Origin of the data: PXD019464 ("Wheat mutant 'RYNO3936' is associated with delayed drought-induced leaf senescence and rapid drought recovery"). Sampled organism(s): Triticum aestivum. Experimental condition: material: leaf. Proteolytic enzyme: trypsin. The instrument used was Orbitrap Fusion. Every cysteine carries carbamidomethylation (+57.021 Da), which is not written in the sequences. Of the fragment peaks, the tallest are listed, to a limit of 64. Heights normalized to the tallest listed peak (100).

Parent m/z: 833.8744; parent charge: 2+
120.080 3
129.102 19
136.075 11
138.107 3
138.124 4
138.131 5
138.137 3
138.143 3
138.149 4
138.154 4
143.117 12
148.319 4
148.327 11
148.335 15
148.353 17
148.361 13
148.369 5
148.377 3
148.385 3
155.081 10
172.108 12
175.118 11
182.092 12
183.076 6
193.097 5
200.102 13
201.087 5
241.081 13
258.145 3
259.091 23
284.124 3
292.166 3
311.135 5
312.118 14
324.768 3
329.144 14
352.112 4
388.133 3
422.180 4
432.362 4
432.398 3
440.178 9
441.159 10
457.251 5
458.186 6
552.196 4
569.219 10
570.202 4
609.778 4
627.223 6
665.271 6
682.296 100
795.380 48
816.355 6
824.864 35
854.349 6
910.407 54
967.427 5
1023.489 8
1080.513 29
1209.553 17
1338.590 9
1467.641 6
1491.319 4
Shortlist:
* QAEEEGIDLPYSCR	secure
Modifications: only the fixed ones
Chemical formula: C69H107N19O27S
Monoisotopic mass: 1665.7305 Da
Backbone bonds with an ion: 10 of 13
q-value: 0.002
Neutral mass: 1665.734 Da
Termini: one end was not made by the enzyme
Order not fixed by the main ion series: Q1-A2, P10-Y11, S12-C13
Peak assignments: 136.08 imm Y, 172.11 a2, 175.12 y1, 182.09 b2-18, 183.08 b2-17, 200.10 b2, 201.09 int. AE, 241.08 int. EE-18, 259.09 int. EE, 311.14 b3-18, 312.12 b3-17, 329.14 b3, 388.13 int. EEE, 422.18 y3, 440.18 b4-18, 441.16 b4-17, 458.19 b4, 569.22 b5-18, 570.20 b5-17, 627.22 b6-17, 665.27 y5-17, 682.30 y5, 795.38 y6, 824.86 prec-18^2, 854.35 b8-18, 910.41 y7, 967.43 b9-18, 1023.49 y8, 1080.51 y9, 1209.55 y10, 1338.59 y11, 1467.64 y12